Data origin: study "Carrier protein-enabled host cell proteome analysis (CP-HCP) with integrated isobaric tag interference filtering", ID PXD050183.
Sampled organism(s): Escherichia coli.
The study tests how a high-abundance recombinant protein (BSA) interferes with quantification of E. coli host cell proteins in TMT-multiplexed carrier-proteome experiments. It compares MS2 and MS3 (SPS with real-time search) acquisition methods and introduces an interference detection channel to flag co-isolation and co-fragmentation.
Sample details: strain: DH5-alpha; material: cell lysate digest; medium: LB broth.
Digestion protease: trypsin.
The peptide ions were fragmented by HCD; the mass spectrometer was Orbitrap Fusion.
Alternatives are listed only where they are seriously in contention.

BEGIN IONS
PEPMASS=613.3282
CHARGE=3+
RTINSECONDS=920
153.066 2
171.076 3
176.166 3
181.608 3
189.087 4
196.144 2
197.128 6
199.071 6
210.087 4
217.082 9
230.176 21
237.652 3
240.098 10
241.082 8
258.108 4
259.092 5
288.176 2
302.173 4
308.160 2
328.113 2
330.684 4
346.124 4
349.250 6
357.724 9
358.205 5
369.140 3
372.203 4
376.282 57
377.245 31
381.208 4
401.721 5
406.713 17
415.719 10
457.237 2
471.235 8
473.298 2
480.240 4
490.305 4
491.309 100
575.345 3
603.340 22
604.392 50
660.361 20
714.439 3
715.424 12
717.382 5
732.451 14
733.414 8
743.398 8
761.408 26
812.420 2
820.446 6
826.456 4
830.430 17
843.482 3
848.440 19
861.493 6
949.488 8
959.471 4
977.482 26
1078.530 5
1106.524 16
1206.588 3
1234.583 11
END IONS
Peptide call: [+229.1629]-FPEGTSEEQIDK[+229.1629] - 99%
Modified residues: a TMT 6/10/11-plex tag on the N-terminus and a TMT 6/10/11-plex tag on K12
Chemical formula: C75[13C]8H130N16[15N]2O28
Precursor error: +6.3 ppm
Bond coverage: 10 of 11
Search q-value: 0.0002
Protein match: Uncharacterized protein YggL (yggL, P38521)
Protein positions: 29-40
Protein's organism: Escherichia coli
Annotated peaks: 376.282: y1, 491.309: y2, 604.392: y3, 732.451: y4, 861.493: y5, 377.245: b1, 603.340: b3, 660.361: b4, 761.408: b5, 848.440: b6, 977.482: b7, 1106.524: b8, 1234.583: b9, 473.298: y2-18, 714.439: y4-18, 715.424: y4-17, 357.724: y4-18^2, 843.482: y5-18, 743.398: b5-18, 830.430: b6-18, 959.471: b7-18, 349.250: a1, 575.345: a3, 733.414: a5, 820.446: a6, 949.488: a7, 1078.530: a8, 1206.588: a9, 171.076: int. TS-18, 189.087: int. TS, 199.071: int. SE-18, 217.082: int. SE, 240.098: int. EQ-18, 241.082: int. EE-18, 258.108: int. EQ, 259.092: int. EE, 346.124: int. SEE